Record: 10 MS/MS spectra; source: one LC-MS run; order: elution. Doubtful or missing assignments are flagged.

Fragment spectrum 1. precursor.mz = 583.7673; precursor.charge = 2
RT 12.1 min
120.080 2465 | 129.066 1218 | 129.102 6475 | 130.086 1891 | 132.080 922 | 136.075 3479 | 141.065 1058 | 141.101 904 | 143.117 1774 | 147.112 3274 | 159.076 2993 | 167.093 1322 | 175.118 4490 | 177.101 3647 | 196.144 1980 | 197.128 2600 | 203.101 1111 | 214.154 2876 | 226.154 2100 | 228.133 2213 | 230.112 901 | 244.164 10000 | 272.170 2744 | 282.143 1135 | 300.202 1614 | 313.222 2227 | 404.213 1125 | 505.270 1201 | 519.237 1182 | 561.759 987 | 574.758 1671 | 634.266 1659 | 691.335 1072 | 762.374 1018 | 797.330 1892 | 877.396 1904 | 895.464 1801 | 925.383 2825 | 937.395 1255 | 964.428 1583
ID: QIGAYDDAE(+57.02)K
ID confidence: 0.70
Alternative assignments: something unlisted (confidence 0.30)
Matched peaks:
120.080 2465 "?" | 129.066 1218 "?" | 129.102 6475 "y1-H2O" | 130.086 1891 "y1-NH3" | 132.080 922 "?" | 136.075 3479 "imm. Y" | 141.065 1058 "?" | 141.101 904 "?" | 143.117 1774 "?" | 147.112 3274 "y1" | 159.076 2993 "?" | 167.093 1322 "?" | 175.118 4490 "?" | 177.101 3647 "?" | 196.144 1980 "?" | 197.128 2600 "?" | 203.101 1111 "?" | 214.154 2876 "a2" | 226.154 2100 "?" | 228.133 2213 "?" | 230.112 901 "?" | 244.164 10000 "?" | 272.170 2744 "?" | 282.143 1135 "b3-NH3" | 300.202 1614 "?" | 313.222 2227 "?" | 404.213 1125 "y3" | 505.270 1201 "?" | 519.237 1182 "y4" | 561.759 987 "?" | 574.758 1671 "parent-H2O(2+)" | 634.266 1659 "y5" | 691.335 1072 "?" | 762.374 1018 "?" | 797.330 1892 "y6" | 877.396 1904 "?" | 895.464 1801 "?" | 925.383 2825 "y8" | 937.395 1255 "?" | 964.428 1583 "?"

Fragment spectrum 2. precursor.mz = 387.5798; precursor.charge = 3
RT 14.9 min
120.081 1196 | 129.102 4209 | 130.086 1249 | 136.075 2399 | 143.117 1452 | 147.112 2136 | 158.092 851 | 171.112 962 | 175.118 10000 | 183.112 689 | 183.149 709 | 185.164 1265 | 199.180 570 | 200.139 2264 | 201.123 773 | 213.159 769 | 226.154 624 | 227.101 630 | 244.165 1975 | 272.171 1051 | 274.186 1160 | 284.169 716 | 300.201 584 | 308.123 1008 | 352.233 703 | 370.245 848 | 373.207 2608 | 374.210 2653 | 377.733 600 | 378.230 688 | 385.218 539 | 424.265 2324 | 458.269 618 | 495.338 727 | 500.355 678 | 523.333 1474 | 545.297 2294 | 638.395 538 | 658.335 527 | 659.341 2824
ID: (+57.02)-RPLVLQLHK
ID confidence: 0.35
Alternative assignments: something unlisted (confidence 0.65)
Matched peaks:
120.081 1196 "?" | 129.102 4209 "y1-H2O" | 130.086 1249 "y1-NH3" | 136.075 2399 "?" | 143.117 1452 "?" | 147.112 2136 "y1" | 158.092 851 "?" | 171.112 962 "?" | 175.118 10000 "?" | 183.112 689 "?" | 183.149 709 "?" | 185.164 1265 "?" | 199.180 570 "?" | 200.139 2264 "?" | 201.123 773 "?" | 213.159 769 "?" | 226.154 624 "?" | 227.101 630 "?" | 244.165 1975 "?" | 272.171 1051 "?" | 274.186 1160 "?" | 284.169 716 "y2" | 300.201 584 "?" | 308.123 1008 "?" | 352.233 703 "?" | 370.245 848 "?" | 373.207 2608 "?" | 374.210 2653 "?" | 377.733 600 "?" | 378.230 688 "?" | 385.218 539 "?" | 424.265 2324 "b3" | 458.269 618 "?" | 495.338 727 "a4" | 500.355 678 "?" | 523.333 1474 "b4" | 545.297 2294 "?" | 638.395 538 "y5" | 658.335 527 "?" | 659.341 2824 "?"

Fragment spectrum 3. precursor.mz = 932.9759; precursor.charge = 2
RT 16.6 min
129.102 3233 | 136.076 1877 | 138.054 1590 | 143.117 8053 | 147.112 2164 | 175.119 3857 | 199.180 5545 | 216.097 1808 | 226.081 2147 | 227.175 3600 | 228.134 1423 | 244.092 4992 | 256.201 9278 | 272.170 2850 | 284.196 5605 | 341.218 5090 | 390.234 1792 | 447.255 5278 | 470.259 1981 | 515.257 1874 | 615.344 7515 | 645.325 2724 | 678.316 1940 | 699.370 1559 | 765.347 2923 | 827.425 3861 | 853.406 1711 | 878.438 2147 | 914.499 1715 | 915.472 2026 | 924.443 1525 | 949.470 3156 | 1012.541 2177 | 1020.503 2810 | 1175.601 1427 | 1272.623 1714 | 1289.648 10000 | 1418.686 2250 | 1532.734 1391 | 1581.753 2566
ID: (+57.02)-ILYENYGKPDPSNVAK
ID confidence: 0.70
Alternative assignments: something unlisted (confidence 0.30)
Matched peaks:
129.102 3233 "y1-H2O" | 136.076 1877 "imm. Y" | 138.054 1590 "?" | 143.117 8053 "a1" | 147.112 2164 "y1" | 175.119 3857 "?" | 199.180 5545 "?" | 216.097 1808 "internal-EN-CO" | 226.081 2147 "internal-EN-H2O" | 227.175 3600 "?" | 228.134 1423 "?" | 244.092 4992 "internal-EN" | 256.201 9278 "a2" | 272.170 2850 "?" | 284.196 5605 "b2" | 341.218 5090 "?" | 390.234 1792 "?" | 447.255 5278 "b3" | 470.259 1981 "?" | 515.257 1874 "?" | 615.344 7515 "y6" | 645.325 2724 "y12(2+)" | 678.316 1940 "?" | 699.370 1559 "?" | 765.347 2923 "?" | 827.425 3861 "y8" | 853.406 1711 "b6" | 878.438 2147 "?" | 914.499 1715 "?" | 915.472 2026 "?" | 924.443 1525 "?" | 949.470 3156 "?" | 1012.541 2177 "y10" | 1020.503 2810 "b8-H2O" | 1175.601 1427 "y11" | 1272.623 1714 "y12-NH3" | 1289.648 10000 "y12" | 1418.686 2250 "y13" | 1532.734 1391 "?" | 1581.753 2566 "y14"

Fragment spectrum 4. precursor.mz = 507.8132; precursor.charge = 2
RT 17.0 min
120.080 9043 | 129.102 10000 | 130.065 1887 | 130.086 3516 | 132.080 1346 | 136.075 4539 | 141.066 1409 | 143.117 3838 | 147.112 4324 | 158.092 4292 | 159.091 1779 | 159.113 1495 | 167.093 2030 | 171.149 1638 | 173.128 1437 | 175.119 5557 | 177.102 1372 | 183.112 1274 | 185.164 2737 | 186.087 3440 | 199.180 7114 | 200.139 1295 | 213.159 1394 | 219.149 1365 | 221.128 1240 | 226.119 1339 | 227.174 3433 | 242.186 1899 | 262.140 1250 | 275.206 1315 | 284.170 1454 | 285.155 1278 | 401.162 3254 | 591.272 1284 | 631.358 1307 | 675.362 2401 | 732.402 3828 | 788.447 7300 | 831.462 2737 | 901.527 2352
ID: LLLD(+57.02)DLKK
ID confidence: 0.35
Alternative assignments: LLLDD(+57.02)LKK (confidence 0.35); something unlisted (confidence 0.30)
The doubt is over which residue is modified.
Matched peaks (first sequence):
120.080 9043 "?" | 129.102 10000 "y1-H2O" | 130.065 1887 "?" | 130.086 3516 "y1-NH3" | 132.080 1346 "?" | 136.075 4539 "?" | 141.066 1409 "?" | 143.117 3838 "?" | 147.112 4324 "y1" | 158.092 4292 "?" | 159.091 1779 "?" | 159.113 1495 "?" | 167.093 2030 "?" | 171.149 1638 "?" | 173.128 1437 "?" | 175.119 5557 "?" | 177.102 1372 "?" | 183.112 1274 "?" | 185.164 2737 "?" | 186.087 3440 "?" | 199.180 7114 "a2" | 200.139 1295 "?" | 213.159 1394 "?" | 219.149 1365 "?" | 221.128 1240 "?" | 226.119 1339 "?" | 227.174 3433 "b2" | 242.186 1899 "?" | 262.140 1250 "?" | 275.206 1315 "y2" | 284.170 1454 "?" | 285.155 1278 "?" | 401.162 3254 "internal-LD(+57.02)D" | 591.272 1284 "?" | 631.358 1307 "?" | 675.362 2401 "y5" | 732.402 3828 "?" | 788.447 7300 "y6" | 831.462 2737 "?" | 901.527 2352 "y7"

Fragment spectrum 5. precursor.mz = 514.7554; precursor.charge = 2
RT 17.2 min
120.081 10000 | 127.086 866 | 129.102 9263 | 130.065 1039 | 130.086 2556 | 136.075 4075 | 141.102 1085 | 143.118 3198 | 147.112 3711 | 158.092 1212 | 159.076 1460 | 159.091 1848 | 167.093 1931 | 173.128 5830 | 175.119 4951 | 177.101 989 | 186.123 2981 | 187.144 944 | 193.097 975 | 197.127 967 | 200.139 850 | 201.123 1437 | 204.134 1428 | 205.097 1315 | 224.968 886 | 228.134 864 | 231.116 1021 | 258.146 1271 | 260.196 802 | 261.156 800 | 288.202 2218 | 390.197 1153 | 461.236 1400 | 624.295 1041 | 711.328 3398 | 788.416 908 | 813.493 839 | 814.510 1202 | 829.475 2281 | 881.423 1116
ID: FGISYAE(+57.02)GK
ID confidence: 0.75
Alternative assignments: something unlisted (confidence 0.25)
Matched peaks:
120.081 10000 "imm. F" | 127.086 866 "?" | 129.102 9263 "y1-H2O" | 130.065 1039 "?" | 130.086 2556 "y1-NH3" | 136.075 4075 "imm. Y" | 141.102 1085 "?" | 143.118 3198 "?" | 147.112 3711 "y1" | 158.092 1212 "?" | 159.076 1460 "?" | 159.091 1848 "?" | 167.093 1931 "?" | 173.128 5830 "?" | 175.119 4951 "?" | 177.101 989 "a2" | 186.123 2981 "y2-H2O" | 187.144 944 "?" | 193.097 975 "?" | 197.127 967 "?" | 200.139 850 "?" | 201.123 1437 "?" | 204.134 1428 "y2" | 205.097 1315 "b2" | 224.968 886 "?" | 228.134 864 "?" | 231.116 1021 "?" | 258.146 1271 "internal-GIS" | 260.196 802 "?" | 261.156 800 "?" | 288.202 2218 "?" | 390.197 1153 "y3" | 461.236 1400 "y4" | 624.295 1041 "y5" | 711.328 3398 "y6" | 788.416 908 "?" | 813.493 839 "?" | 814.510 1202 "?" | 829.475 2281 "?" | 881.423 1116 "y8"

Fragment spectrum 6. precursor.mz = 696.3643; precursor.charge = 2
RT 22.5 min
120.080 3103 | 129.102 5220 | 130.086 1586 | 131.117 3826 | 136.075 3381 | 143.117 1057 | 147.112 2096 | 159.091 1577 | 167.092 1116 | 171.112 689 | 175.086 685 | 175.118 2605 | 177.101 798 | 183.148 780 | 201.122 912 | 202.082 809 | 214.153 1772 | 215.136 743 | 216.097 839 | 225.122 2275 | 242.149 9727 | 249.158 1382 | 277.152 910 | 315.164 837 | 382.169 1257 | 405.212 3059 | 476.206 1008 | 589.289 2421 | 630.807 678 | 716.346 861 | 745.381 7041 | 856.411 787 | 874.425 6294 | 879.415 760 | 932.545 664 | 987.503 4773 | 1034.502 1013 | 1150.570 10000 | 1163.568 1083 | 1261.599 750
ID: LQYLEGVIDE(+57.02)R
ID confidence: 0.40
Alternative assignments: LQYLEGVID(+57.02)ER (confidence 0.35); something unlisted (confidence 0.25)
The doubt is over which residue is modified.
Matched peaks (first sequence):
120.080 3103 "?" | 129.102 5220 "?" | 130.086 1586 "?" | 131.117 3826 "?" | 136.075 3381 "imm. Y" | 143.117 1057 "?" | 147.112 2096 "?" | 159.091 1577 "?" | 167.092 1116 "?" | 171.112 689 "?" | 175.086 685 "?" | 175.118 2605 "y1" | 177.101 798 "?" | 183.148 780 "?" | 201.122 912 "?" | 202.082 809 "?" | 214.153 1772 "a2" | 215.136 743 "?" | 216.097 839 "?" | 225.122 2275 "b2-NH3" | 242.149 9727 "b2" | 249.158 1382 "internal-YL-CO" | 277.152 910 "internal-YL" | 315.164 837 "?" | 382.169 1257 "?" | 405.212 3059 "b3" | 476.206 1008 "y3" | 589.289 2421 "y4" | 630.807 678 "y10-H2O(2+)" | 716.346 861 "?" | 745.381 7041 "y6" | 856.411 787 "y7-H2O" | 874.425 6294 "y7" | 879.415 760 "?" | 932.545 664 "?" | 987.503 4773 "y8" | 1034.502 1013 "?" | 1150.570 10000 "y9" | 1163.568 1083 "?" | 1261.599 750 "y10-NH3"

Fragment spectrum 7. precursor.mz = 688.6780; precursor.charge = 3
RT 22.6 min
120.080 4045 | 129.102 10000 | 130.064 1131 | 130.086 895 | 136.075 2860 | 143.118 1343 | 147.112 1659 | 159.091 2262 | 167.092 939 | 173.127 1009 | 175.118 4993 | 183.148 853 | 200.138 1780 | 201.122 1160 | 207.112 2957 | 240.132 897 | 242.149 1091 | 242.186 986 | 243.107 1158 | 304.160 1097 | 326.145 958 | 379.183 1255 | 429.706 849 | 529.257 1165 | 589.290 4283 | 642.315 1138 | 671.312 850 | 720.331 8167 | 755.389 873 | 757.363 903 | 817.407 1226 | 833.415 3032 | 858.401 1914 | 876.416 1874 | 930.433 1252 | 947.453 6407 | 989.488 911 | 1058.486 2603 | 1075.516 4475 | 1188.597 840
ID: SFKPNNSTIQNLMD(+57.02)IER
ID confidence: 0.65
Alternative assignments: SFKPNNSTIQNLMDIE(+57.02)R (confidence 0.05); something unlisted (confidence 0.30)
The doubt is over which residue is modified.
Matched peaks (first sequence):
120.080 4045 "imm. F" | 129.102 10000 "?" | 130.064 1131 "?" | 130.086 895 "?" | 136.075 2860 "?" | 143.118 1343 "?" | 147.112 1659 "?" | 159.091 2262 "?" | 167.092 939 "?" | 173.127 1009 "?" | 175.118 4993 "y1" | 183.148 853 "?" | 200.138 1780 "?" | 201.122 1160 "?" | 207.112 2957 "a2" | 240.132 897 "?" | 242.149 1091 "internal-IQ" | 242.186 986 "?" | 243.107 1158 "internal-QN" | 304.160 1097 "y2" | 326.145 958 "internal-PNN" | 379.183 1255 "b7-H2O(2+)" | 429.706 849 "b8-H2O(2+)" | 529.257 1165 "y8-H2O(2+)" | 589.290 4283 "y4" | 642.315 1138 "?" | 671.312 850 "b6-NH3" | 720.331 8167 "y5" | 755.389 873 "?" | 757.363 903 "b7-H2O" | 817.407 1226 "?" | 833.415 3032 "y6" | 858.401 1914 "b8-H2O" | 876.416 1874 "b8" | 930.433 1252 "y7-NH3" | 947.453 6407 "y7" | 989.488 911 "?" | 1058.486 2603 "y8-NH3" | 1075.516 4475 "y8" | 1188.597 840 "y9"

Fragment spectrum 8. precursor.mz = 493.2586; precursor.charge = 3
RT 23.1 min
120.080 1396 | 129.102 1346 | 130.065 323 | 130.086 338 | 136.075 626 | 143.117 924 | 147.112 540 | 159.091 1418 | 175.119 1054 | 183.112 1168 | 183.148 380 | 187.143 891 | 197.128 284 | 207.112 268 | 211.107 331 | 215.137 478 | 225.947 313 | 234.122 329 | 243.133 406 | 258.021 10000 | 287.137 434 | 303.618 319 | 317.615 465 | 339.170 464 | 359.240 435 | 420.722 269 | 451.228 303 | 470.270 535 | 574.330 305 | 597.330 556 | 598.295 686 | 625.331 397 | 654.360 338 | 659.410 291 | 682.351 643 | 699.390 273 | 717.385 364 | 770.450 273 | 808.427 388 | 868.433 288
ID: (+57.02)-VFAHSAPIFFER
ID confidence: 0.25
Alternative assignments: VFAH(+57.02)SAPIFFER (confidence 0.10); something unlisted (confidence 0.65)
The doubt is over which residue is modified.
Matched peaks (first sequence):
120.080 1396 "imm. F" | 129.102 1346 "a1" | 130.065 323 "?" | 130.086 338 "?" | 136.075 626 "?" | 143.117 924 "?" | 147.112 540 "?" | 159.091 1418 "?" | 175.119 1054 "y1" | 183.112 1168 "?" | 183.148 380 "?" | 187.143 891 "?" | 197.128 284 "?" | 207.112 268 "?" | 211.107 331 "?" | 215.137 478 "?" | 225.947 313 "?" | 234.122 329 "?" | 243.133 406 "?" | 258.021 10000 "?" | 287.137 434 "y2-NH3" | 303.618 319 "?" | 317.615 465 "?" | 339.170 464 "?" | 359.240 435 "?" | 420.722 269 "?" | 451.228 303 "y3" | 470.270 535 "?" | 574.330 305 "?" | 597.330 556 "?" | 598.295 686 "y4" | 625.331 397 "?" | 654.360 338 "?" | 659.410 291 "?" | 682.351 643 "?" | 699.390 273 "?" | 717.385 364 "?" | 770.450 273 "?" | 808.427 388 "y6" | 868.433 288 "?"

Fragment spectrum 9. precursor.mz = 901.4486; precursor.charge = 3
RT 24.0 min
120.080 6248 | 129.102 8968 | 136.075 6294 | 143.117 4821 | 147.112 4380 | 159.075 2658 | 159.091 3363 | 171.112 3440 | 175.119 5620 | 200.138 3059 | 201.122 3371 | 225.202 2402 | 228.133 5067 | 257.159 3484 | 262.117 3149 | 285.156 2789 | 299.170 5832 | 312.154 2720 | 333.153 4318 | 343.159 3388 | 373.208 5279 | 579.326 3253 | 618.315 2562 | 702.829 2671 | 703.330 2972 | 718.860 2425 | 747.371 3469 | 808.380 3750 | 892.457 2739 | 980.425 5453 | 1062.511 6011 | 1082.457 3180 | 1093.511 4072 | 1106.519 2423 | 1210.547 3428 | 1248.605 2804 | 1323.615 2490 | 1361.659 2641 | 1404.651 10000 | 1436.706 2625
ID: IGIAHSPAWFE(+57.02)PQDLEHVGGSIER
ID confidence: 0.30
Alternative assignments: something unlisted (confidence 0.70)
Matched peaks:
120.080 6248 "imm. F" | 129.102 8968 "?" | 136.075 6294 "?" | 143.117 4821 "a2" | 147.112 4380 "?" | 159.075 2658 "?" | 159.091 3363 "imm. W" | 171.112 3440 "b2" | 175.119 5620 "y1" | 200.138 3059 "?" | 201.122 3371 "?" | 225.202 2402 "?" | 228.133 5067 "?" | 257.159 3484 "?" | 262.117 3149 "?" | 285.156 2789 "?" | 299.170 5832 "?" | 312.154 2720 "?" | 333.153 4318 "?" | 343.159 3388 "?" | 373.208 5279 "?" | 579.326 3253 "b6" | 618.315 2562 "y6" | 702.829 2671 "?" | 703.330 2972 "?" | 718.860 2425 "y13(2+)" | 747.371 3469 "?" | 808.380 3750 "?" | 892.457 2739 "?" | 980.425 5453 "?" | 1062.511 6011 "y18(2+)" | 1082.457 3180 "?" | 1093.511 4072 "?" | 1106.519 2423 "?" | 1210.547 3428 "?" | 1248.605 2804 "b11-H2O" | 1323.615 2490 "?" | 1361.659 2641 "?" | 1404.651 10000 "?" | 1436.706 2625 "y13"

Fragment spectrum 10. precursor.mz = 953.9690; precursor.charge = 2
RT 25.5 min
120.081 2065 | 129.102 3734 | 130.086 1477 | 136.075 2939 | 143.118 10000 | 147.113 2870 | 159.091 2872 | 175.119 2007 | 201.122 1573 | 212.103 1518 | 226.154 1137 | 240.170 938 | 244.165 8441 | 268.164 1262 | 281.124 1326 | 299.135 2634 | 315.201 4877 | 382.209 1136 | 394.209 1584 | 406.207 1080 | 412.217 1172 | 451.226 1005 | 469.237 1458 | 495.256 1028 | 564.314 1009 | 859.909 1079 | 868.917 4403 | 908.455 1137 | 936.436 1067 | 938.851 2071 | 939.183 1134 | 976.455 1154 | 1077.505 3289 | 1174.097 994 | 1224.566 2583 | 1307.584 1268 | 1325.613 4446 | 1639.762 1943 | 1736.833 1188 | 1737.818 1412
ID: (+57.02)-LPGGSITFTC(+57.02)ESWVAPK
ID confidence: 0.45
Alternative assignments: (+57.02)-LPGGSLTFTC(+57.02)ESWVAPK (confidence 0.45); something unlisted (confidence 0.10)
Leucine and isoleucine cannot be told apart here.
Matched peaks (first sequence):
120.081 2065 "imm. F" | 129.102 3734 "y1-H2O" | 130.086 1477 "y1-NH3" | 136.075 2939 "?" | 143.118 10000 "a1" | 147.113 2870 "y1" | 159.091 2872 "imm. W" | 175.119 2007 "?" | 201.122 1573 "internal-SI" | 212.103 1518 "internal-PGG" | 226.154 1137 "y2-H2O" | 240.170 938 "a2" | 244.165 8441 "y2" | 268.164 1262 "b2" | 281.124 1326 "?" | 299.135 2634 "internal-PGGS" | 315.201 4877 "y3" | 382.209 1136 "b4" | 394.209 1584 "?" | 406.207 1080 "?" | 412.217 1172 "internal-PGGSI" | 451.226 1005 "b5-H2O" | 469.237 1458 "b5" | 495.256 1028 "?" | 564.314 1009 "b6-H2O" | 859.909 1079 "y16-H2O(2+)" | 868.917 4403 "y16(2+)" | 908.455 1137 "?" | 936.436 1067 "?" | 938.851 2071 "?" | 939.183 1134 "?" | 976.455 1154 "y8" | 1077.505 3289 "y9" | 1174.097 994 "?" | 1224.566 2583 "y10" | 1307.584 1268 "b12" | 1325.613 4446 "y11" | 1639.762 1943 "y15" | 1736.833 1188 "y16" | 1737.818 1412 "?"

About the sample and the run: Organism(s): Arabidopsis thaliana. The study looks for proteins that interact with QQS during Arabidopsis pollen development. Anther proteins from wild type and from plants overexpressing tagged QQS (35S:QQS-Flag or 35S:QQS-GFP) at flower stages 12-15 were immunoprecipitated with anti-Flag or GFP-Trap beads and analysed by mass spectrometry. Sample details: material: anthers; time: flower stage 12-15; extract: immunoprecipitate. Proteins were proteolysed with trypsin. Fragmentation: HCD; instrument: LTQ.